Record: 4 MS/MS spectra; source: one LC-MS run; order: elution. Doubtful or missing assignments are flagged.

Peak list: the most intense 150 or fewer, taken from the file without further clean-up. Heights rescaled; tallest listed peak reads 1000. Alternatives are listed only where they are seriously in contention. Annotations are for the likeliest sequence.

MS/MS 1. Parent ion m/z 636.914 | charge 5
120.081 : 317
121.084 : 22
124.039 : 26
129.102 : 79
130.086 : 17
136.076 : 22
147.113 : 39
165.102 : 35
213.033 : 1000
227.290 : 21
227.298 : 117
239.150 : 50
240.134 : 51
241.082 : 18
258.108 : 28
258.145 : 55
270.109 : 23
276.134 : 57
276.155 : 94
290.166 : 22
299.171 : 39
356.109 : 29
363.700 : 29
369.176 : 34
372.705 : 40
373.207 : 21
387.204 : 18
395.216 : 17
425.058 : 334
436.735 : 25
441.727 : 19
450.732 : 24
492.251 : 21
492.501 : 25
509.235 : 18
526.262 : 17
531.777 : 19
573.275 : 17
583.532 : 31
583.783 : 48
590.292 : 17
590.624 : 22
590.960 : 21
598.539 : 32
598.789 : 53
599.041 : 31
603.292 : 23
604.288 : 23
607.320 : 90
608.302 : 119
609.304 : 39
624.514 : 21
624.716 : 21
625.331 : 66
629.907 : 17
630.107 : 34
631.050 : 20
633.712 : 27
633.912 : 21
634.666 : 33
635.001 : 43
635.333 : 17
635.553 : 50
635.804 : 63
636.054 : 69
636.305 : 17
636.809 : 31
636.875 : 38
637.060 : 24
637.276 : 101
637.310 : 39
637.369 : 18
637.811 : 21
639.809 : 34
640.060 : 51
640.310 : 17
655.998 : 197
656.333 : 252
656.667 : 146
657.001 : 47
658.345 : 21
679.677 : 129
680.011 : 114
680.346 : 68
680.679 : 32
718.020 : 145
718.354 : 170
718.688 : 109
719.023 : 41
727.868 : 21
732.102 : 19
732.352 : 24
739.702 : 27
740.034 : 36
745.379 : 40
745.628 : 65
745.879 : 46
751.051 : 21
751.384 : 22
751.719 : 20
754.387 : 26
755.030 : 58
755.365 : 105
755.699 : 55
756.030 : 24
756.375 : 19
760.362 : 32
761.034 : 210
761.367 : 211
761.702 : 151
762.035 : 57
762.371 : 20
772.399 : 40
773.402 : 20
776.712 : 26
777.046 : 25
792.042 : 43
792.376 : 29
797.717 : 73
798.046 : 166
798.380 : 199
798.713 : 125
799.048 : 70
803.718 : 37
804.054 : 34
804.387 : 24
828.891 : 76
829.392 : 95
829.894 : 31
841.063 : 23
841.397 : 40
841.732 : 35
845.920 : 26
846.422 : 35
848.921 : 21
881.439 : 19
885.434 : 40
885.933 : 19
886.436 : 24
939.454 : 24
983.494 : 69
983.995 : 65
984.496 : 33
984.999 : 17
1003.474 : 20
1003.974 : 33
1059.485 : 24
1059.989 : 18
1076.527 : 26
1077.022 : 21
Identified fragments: 120.08 b2-H2O++, 129.10 y1-H2O, 130.09 y1-NH3, 147.11 y1, 239.15 b2-H2O, 240.13 b2-NH3, 258.15 y2-H2O, 270.11 int. PDG, 276.16 y2, 369.18 int. PDGV, 441.73 b8-H2O++, 450.73 b8++, 509.24 b5-NH3, 526.26 b5, 590.62 y15+++, 590.96 y15+++ 13C, 607.32 b6-H2O, 608.30 b6-NH3, 609.30 b6-NH3 13C, 625.33 b6, 656.00 y17+++, 656.33 y17+++ 13C, 656.67 y17+++ 13C2, 657.00 y17+++ 13C3, 679.68 y18+++, 680.01 y18+++ 13C, 680.35 y18+++ 13C2, 680.68 y18+++ 13C3, 718.02 y19+++, 718.35 y19+++ 13C, 718.69 y19+++ 13C2, 719.02 y19+++ 13C3, 754.39 b7-H2O, 755.37 b7-NH3, 756.38 b7-NH3 13C, 760.36 y13++, 761.03 y20+++, 761.37 y20+++ 13C, 761.70 y20+++ 13C2, 762.04 y20+++ 13C3, 772.40 b7, 773.40 b7 13C, 803.72 y21+++, 804.05 y21+++ 13C, 804.39 y21+++ 13C2, 828.89 y14++, 829.39 y14++ 13C, 829.89 y14++ 13C2, 885.43 y15++, 885.93 y15++ 13C, 886.44 y15++ 13C2, 983.49 y17++, 984.00 y17++ 13C, 984.50 y17++ 13C2, 985.00 y17++ 13C3, 1076.53 y19++, 1077.02 y19++ 13C
Matches:
1. QKPDGVFQEDAPVIHQEM(+15.99)IGGLRNNN(+0.98)EK, 0.45
2. QKPDGVFQEDAPVIHQEM(+15.99)IGGLRN(+0.98)NNEK, 0.15
3. QKPDGVFQEDAPVIHQEM(+15.99)IGGLRNN(+0.98)NEK, 0.15
4. QKPDGVFQEDAPVIHQ(+0.98)EM(+15.99)IGGLRNNNEK, 0.05

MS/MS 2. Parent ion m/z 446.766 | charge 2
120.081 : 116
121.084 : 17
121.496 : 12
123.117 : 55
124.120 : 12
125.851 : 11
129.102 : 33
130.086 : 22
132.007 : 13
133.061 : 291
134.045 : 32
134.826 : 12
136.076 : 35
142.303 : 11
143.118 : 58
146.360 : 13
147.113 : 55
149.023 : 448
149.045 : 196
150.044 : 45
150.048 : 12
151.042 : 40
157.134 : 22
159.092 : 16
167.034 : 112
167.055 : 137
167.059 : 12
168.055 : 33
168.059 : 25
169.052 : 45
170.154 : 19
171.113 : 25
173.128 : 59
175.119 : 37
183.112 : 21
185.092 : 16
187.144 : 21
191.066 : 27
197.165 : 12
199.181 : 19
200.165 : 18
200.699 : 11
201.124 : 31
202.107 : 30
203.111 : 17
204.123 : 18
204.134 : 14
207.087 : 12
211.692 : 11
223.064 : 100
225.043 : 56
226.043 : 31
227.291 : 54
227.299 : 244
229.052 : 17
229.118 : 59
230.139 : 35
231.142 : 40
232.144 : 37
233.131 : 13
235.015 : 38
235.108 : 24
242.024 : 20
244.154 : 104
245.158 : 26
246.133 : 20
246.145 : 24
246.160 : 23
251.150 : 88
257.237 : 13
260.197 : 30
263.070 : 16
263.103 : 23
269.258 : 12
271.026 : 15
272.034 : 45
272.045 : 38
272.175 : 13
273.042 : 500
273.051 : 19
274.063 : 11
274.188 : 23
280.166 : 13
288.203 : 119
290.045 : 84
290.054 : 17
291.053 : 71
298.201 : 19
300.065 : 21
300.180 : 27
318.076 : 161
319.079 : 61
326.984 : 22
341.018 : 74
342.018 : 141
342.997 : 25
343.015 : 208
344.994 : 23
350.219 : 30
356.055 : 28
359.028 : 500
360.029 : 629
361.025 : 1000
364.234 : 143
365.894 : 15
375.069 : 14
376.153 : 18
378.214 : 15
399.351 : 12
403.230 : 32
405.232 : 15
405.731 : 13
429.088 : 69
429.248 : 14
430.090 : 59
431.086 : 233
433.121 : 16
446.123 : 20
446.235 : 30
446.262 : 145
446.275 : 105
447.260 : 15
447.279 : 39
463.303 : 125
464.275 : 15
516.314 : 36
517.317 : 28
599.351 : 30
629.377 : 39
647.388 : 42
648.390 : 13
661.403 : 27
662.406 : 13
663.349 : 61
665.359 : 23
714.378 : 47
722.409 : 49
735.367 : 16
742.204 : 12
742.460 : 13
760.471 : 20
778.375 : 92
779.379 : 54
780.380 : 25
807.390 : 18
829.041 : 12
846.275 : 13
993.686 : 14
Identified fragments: 133.06 y1, 229.12 y2-NH3, 246.15 y2, 251.15 b2, 350.22 b3, 463.30 b4, 629.38 b6-H2O, 647.39 b6, 648.39 b6 13C, 742.46 b7-H2O, 760.47 b7
Matches:
1. IHVLPSLN, 0.45

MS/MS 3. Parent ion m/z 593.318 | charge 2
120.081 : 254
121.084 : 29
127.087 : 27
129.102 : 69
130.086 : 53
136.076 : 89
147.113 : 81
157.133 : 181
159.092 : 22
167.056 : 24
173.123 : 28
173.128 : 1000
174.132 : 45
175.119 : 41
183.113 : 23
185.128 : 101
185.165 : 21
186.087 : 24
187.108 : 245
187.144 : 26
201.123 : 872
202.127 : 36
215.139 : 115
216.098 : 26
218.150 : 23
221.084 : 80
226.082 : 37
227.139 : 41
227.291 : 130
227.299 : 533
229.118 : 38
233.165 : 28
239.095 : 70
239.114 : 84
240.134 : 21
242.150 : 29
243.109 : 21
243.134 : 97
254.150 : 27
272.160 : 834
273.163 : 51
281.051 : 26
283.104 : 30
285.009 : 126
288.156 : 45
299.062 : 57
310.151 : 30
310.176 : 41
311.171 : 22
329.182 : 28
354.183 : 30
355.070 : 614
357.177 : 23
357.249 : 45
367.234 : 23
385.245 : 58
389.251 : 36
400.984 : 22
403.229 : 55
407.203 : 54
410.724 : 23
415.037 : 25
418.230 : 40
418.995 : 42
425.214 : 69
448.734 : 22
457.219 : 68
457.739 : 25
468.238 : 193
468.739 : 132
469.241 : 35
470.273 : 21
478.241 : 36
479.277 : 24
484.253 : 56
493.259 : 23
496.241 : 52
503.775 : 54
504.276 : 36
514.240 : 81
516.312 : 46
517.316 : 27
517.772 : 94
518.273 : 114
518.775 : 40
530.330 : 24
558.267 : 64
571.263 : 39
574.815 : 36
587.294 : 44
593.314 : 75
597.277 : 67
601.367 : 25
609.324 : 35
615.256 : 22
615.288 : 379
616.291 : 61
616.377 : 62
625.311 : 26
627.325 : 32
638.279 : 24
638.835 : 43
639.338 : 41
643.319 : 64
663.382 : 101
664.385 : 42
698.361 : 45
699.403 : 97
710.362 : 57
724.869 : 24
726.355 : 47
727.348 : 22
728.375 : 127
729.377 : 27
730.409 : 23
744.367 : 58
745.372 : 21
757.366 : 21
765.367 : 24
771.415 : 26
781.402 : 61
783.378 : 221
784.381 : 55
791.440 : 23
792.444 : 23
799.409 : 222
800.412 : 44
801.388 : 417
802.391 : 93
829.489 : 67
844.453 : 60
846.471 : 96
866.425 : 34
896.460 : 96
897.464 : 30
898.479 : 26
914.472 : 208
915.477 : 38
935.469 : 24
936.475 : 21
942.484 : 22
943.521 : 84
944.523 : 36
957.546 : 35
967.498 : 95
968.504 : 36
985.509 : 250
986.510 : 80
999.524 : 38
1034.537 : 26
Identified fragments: 120.08 F immonium, 121.08 F immonium 13C, 157.13 int. LA-CO, 173.13 a2, 174.13 a2 13C, 183.11 b2-H2O, 185.13 int. LA, 187.11 y2, 201.12 b2, 202.13 b2 13C, 239.11 int. HT, 242.15 int. ALG, 254.15 b3-H2O, 272.16 b3, 273.16 b3 13C, 288.16 y3, 310.15 int. AHT, 357.25 a4, 367.23 b4-H2O, 385.25 b4, 407.20 y4-H2O, 425.21 y4, 448.73 y9-H2O++, 457.22 int. TFAH, 457.74 y9++, 478.24 y5-H2O, 484.25 y10-H2O++, 493.26 y10++, 593.31 precursor++, 625.31 y6-H2O, 643.32 y6, 726.36 y7-H2O, 744.37 y7, 745.37 y7 13C, 783.38 y8-H2O, 784.38 y8-H2O 13C, 801.39 y8, 802.39 y8 13C, 896.46 y9-H2O, 897.46 y9-H2O 13C, 898.48 b9, 914.47 y9, 915.48 y9 13C, 967.50 y10-H2O, 968.50 y10-H2O 13C, 985.51 y10, 986.51 y10 13C, 999.52 b10
Matches:
1. SLALGTFAHTPA, 0.99
Calculated monoisotopic mass: 1184.6190 Da
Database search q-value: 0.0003
Specificity: one end was not made by the enzyme

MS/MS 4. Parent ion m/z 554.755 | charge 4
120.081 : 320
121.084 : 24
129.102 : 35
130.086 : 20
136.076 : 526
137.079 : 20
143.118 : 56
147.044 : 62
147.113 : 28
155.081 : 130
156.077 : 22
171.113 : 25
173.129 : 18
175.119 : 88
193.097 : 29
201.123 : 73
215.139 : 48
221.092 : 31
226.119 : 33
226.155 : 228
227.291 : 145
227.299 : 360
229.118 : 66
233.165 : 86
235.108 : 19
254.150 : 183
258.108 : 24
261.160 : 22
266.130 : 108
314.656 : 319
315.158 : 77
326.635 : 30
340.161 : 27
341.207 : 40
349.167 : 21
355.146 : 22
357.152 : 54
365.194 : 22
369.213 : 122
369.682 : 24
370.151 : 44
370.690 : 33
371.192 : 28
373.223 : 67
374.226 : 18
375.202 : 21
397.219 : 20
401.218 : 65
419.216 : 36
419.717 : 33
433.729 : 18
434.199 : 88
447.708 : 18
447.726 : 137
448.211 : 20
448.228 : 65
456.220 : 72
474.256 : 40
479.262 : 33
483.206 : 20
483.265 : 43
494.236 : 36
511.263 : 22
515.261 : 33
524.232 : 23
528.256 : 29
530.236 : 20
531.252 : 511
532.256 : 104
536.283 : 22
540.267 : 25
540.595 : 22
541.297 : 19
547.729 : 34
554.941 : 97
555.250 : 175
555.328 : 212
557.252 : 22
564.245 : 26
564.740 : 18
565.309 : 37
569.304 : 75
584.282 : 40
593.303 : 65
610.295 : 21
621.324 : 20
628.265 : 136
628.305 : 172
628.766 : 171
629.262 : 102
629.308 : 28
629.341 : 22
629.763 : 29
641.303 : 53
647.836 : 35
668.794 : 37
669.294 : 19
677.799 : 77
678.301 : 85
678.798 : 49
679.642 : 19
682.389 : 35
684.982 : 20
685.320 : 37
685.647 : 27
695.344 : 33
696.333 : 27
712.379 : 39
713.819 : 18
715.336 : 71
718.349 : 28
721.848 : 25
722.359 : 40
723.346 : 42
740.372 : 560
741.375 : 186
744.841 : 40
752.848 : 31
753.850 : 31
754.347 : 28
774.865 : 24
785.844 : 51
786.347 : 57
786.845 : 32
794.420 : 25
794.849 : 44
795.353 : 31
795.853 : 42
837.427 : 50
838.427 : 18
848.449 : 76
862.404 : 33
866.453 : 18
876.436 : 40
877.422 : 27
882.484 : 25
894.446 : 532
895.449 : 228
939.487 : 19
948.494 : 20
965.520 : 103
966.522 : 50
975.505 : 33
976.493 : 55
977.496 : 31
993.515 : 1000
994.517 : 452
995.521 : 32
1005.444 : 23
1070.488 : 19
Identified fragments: 120.08 F immonium, 121.08 F immonium 13C, 136.08 Y immonium, 137.08 Y immonium 13C, 175.12 y1, 193.10 a2, 221.09 b2, 266.13 y5++, 314.66 y6++, 315.16 y6++ 13C, 349.17 y7-H2O++, 365.19 int. GGLH, 434.20 y4, 528.26 b5, 531.25 y5, 532.26 y5 13C, 610.30 y6-H2O, 628.27 b11++, 628.31 y6, 628.77 b11++ 13C, 629.26 b11++ 13C2, 629.31 y6 13C, 629.76 b11++ 13C3, 668.79 b12-H2O++, 669.29 b12-H2O++ 13C, 677.80 b12++, 678.30 b12++ 13C, 678.80 b12++ 13C2, 684.98 y19+++, 685.32 y19+++ 13C, 715.34 y7, 785.84 b14-H2O++, 786.35 b14-NH3++, 786.85 b14-NH3++ 13C, 794.85 b14++, 795.35 b14++ 13C, 795.85 b14++ 13C2, 862.40 y8, 1005.44 b9
Matches:
1. YGGLHFSDQVEVFSPPGSDR and a sodium ion in place of a proton (+21.982 Da), position not fixed by the fragments, 0.90

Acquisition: Taxon: Homo sapiens. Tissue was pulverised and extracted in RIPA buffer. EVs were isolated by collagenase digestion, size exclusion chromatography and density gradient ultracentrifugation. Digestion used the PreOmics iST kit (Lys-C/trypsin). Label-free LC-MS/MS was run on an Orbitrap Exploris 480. Proteins were subjected to digestion with trypsin. The instrument in this experiment was Orbitrap Exploris 480; ions were fragmented by HCD.